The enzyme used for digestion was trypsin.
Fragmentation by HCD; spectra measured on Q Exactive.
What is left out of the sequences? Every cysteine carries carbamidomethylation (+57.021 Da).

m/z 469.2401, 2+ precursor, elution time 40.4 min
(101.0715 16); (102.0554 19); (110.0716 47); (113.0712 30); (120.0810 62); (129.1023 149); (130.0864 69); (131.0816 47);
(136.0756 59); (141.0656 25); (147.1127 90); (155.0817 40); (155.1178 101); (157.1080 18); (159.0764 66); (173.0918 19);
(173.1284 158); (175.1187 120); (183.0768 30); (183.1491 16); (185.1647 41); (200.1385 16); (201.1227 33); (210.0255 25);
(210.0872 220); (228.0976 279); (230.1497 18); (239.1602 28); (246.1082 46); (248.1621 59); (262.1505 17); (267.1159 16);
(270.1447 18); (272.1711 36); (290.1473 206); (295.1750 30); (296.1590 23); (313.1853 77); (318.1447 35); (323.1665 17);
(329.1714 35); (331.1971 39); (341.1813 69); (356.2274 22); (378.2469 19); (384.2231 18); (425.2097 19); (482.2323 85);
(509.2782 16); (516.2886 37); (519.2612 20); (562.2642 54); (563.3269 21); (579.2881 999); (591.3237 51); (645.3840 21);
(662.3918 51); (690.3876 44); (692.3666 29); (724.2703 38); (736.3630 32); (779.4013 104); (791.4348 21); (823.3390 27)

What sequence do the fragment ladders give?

In neutral form, the 2+ precursor at m/z 469.2401 has a mass of 936.466 Da.

y ladder, read from the C-terminal end, beginning with water plus a proton (19.018):
y1 175.1187: +156.1009 = R
y2 262.1505: +87.0318 = S
y3 425.2097: +163.0592 = Y
y4 482.2323: +57.0226 = G
y5 579.2881: +97.0558 = P
y6 692.3666: +113.0785 = L/I
y7 779.4013: +87.0347 = S
Subtracting the last y ion from MH+: 158.07 = tentatively A + S, or G + T, order unknown

With a proton (1.007) as the starting point, the b ladder from the N-terminus reads:
b2 159.0764: +158.0691 = tentatively A + S, or G + T, order unknown
b3 246.1082: +87.0318 = S

From these steps alone: [gap 158.0691]SLPGYSR. L is written for L/I.

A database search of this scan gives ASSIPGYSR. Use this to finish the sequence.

AS accounts for the 158.0691 gap (calc. 158.069).
Its calculated mass is 936.466 Da, and the precursor gives 936.466.

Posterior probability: 0.99
Peak assignments:
131.0816  a2
136.0756  imm(Y)
141.0656  b2-H2O
155.0817  internal PG
157.1080  y1-H2O
159.0764  b2
173.1284  internal SI-CO
175.1187  y1
201.1227  internal SI
228.0976  b3-H2O
246.1082  b3
262.1505  y2
290.1473  y5++
318.1447  internal PGY
341.1813  b4-H2O
425.2097  y3
482.2323  y4
562.2642  y5-NH3
579.2881  y5
692.3666  y6
779.4013  y7